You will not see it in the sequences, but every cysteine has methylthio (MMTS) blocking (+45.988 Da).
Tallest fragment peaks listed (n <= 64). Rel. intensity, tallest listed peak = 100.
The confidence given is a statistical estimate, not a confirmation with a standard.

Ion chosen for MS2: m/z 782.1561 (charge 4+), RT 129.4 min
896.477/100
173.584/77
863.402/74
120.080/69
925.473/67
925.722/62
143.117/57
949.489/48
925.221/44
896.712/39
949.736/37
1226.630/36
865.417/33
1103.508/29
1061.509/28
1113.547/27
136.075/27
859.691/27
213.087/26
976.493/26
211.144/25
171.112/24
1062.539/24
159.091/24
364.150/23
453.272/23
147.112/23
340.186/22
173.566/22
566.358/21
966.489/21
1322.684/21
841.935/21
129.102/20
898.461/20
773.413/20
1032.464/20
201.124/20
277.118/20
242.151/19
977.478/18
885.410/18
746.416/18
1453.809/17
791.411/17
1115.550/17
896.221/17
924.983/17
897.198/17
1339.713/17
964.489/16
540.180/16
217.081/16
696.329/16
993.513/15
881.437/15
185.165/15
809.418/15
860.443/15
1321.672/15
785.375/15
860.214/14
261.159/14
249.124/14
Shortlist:
  GISEFIVMAADAEPLEIILHLPLLCEDK (90%)
PTMs: only the fixed ones | Formula: C141H229N31O42S3 | Theoretical neutral mass: 3124.5899 Da | Bond coverage: 11 of 27 | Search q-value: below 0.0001 | Residues whose order the peaks leave open: G1-I2, S3-V7, M8-E13, P14-L15, E16-I17, P22-L24, C25-D27
Assignments: y1 at 147.112, y4 at 540.180, y7 at 863.402, y8 at 976.493, y9 at 1113.547, y10 at 1226.630, y11 at 1339.713, y13^2+ at 791.411, y15^2+ at 896.477, b2 at 171.112, b7 at 746.416, y1-H2O at 129.102, y11-NH3 at 1322.684, a2 at 143.117, int(EPL) at 340.186, int(SEF) at 364.150, int(PLEI) at 453.272, int(PLEII) at 566.358, immonium F at 120.080

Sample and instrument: The material is from Mus musculus. The sample: material: lacrimal gland; strain: NOR/LtJ (NOD-derived); health: Sjögren's disease model (dry eye); time: 38 weeks of age; extract: urea lysate, S-Trap tryptic digest. Enzyme used for proteolysis: trypsin. The spectra come from Orbitrap Fusion ETD, and fragmentation was by HCD.